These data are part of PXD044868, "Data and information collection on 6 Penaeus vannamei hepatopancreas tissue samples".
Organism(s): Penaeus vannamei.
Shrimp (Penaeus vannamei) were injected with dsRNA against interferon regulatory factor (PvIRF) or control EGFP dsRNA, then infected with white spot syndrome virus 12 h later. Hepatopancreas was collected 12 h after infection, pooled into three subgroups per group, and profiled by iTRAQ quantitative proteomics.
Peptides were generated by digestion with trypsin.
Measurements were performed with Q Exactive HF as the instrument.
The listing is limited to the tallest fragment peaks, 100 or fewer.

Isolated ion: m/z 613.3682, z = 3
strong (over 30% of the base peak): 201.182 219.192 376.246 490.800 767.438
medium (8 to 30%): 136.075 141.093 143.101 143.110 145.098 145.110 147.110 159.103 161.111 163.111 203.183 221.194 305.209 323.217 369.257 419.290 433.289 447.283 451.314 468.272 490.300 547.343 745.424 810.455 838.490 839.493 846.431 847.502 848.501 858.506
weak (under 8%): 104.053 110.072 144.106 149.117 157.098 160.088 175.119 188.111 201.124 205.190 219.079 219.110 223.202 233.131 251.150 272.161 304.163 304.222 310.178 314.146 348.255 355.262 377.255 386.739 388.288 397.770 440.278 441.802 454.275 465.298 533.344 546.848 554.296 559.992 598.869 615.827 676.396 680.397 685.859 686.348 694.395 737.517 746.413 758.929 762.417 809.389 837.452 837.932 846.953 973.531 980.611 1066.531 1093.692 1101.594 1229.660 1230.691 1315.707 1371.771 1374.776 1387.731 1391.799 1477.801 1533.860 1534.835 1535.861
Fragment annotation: imm. M at 104.053; imm. Y at 136.075; b(1)^2+ at 369.257; b(2)^2+ at 397.770; b(3)^2+ at 433.289; y(1) at 451.314; b(4)^2+ at 490.800; b(5)^2+ at 547.343; b(7)^2+ at 694.395; b(1) at 737.517; y(3) at 745.424; y(4) at 858.506; y(5) at 973.531; b(4) at 980.611; b(5) at 1093.692; y(7) at 1101.594
Peptide matches:
1) (+304.21)-K(+304.21)GADIMYK(+304.21) 99%
Modifications: an iTRAQ 8-plex tag on the N-terminus, an iTRAQ 8-plex tag on K1 and an iTRAQ 8-plex tag on K8 | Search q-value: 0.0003 | Protein: ADP/ATP translocase (LVANT2, G1FEX1) | Protein positions: 247-254 | Taxon: Penaeus vannamei | Precursor neutral mass: 1837.083 Da | Stretches of unproven order: M6-Y7